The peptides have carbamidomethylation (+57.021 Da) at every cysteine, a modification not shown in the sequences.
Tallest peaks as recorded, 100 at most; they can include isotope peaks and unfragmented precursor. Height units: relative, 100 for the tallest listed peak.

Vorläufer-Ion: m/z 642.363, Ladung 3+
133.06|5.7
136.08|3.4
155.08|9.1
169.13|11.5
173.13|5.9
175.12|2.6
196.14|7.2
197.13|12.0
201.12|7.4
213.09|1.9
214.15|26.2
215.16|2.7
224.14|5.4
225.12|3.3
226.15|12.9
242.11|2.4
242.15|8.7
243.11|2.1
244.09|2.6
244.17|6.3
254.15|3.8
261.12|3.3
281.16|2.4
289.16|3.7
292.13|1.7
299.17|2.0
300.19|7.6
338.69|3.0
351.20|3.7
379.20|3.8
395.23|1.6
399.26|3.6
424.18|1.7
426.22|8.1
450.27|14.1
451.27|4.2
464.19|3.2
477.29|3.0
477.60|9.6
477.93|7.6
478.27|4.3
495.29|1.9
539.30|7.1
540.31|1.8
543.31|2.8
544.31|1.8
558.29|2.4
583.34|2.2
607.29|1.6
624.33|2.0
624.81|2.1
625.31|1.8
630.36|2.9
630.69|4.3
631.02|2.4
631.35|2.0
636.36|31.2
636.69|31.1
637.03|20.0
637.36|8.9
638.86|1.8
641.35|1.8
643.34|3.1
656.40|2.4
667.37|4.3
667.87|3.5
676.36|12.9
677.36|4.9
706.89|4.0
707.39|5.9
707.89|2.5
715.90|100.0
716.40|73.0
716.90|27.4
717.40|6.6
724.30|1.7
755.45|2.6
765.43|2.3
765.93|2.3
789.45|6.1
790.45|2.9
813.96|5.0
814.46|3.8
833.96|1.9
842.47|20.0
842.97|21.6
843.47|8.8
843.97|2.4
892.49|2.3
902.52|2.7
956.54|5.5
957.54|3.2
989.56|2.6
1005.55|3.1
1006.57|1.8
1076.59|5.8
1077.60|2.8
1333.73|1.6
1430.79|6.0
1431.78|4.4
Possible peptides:
* QIGPVPGSLSSLLHLHNR (confidence 0.99)
Modified residues: none | Calculated monoisotopic mass: 1924.0643 Da | Share of listed intensity explained: 78% | Bond coverage: 14 of 17 | Source protein: Cyclic AMP-responsive element-binding protein 5 (CREB5, Q02930) | Protein positions: 153-170 | Taxon: Homo sapiens
Assigned peaks:
m/z 155.08: int GP
m/z 169.13: int PV-CO
m/z 173.13: int SL-CO
m/z 175.12: y1
m/z 197.13: int PV
m/z 201.12: int SL
m/z 214.15: a2
m/z 215.16: a2 M+1
m/z 224.14: b2-H2O
m/z 225.12: b2-NH3
m/z 242.11: int PGS
m/z 242.15: b2
m/z 254.15: int GPV
m/z 281.16: b3-H2O
m/z 289.16: y2
m/z 299.17: b3
m/z 338.69: y5++
m/z 351.20: int GPVP
m/z 379.20: b4-NH3
m/z 395.23: y6++
m/z 426.22: y3
m/z 477.29: b5-H2O
m/z 495.29: b5
m/z 539.30: y4
m/z 540.31: y4 M+1
m/z 636.36: p-H2O+++
m/z 636.69: p-H2O+++ M+1
m/z 637.03: p-H2O+++ M+2
m/z 637.36: p-H2O+++ M+3
m/z 638.86: y11++
m/z 667.37: y12++
m/z 667.87: y12++ M+1
m/z 676.36: y5
m/z 677.36: y5 M+1
m/z 706.89: y13-H2O++
m/z 707.39: y13-H2O++ M+1
m/z 707.89: y13-H2O++ M+2
m/z 715.90: y13++
m/z 716.40: y13++ M+1
m/z 716.90: y13++ M+2
m/z 717.40: y13++ M+3
m/z 765.43: y14++
m/z 765.93: y14++ M+1
m/z 789.45: y6
m/z 790.45: y6 M+1
m/z 813.96: y15++
m/z 814.46: y15++ M+1
m/z 833.96: y16-NH3++
m/z 842.47: y16++
m/z 842.97: y16++ M+1
m/z 843.47: y16++ M+2
m/z 843.97: y16++ M+3
m/z 989.56: y8
m/z 1076.59: y9
m/z 1077.60: y9 M+1
m/z 1333.73: y12
m/z 1430.79: y13
m/z 1431.78: y13 M+1

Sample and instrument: Sample organism: Homo sapiens. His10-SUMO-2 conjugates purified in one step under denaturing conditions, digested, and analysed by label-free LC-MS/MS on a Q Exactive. Sample conditions: strain: U2OS; treatment: untreated; time: 0 h; extract: His10-SUMO-2 conjugate purification (denaturing). The protease here was trypsin. For these spectra the fragmentation method was HCD.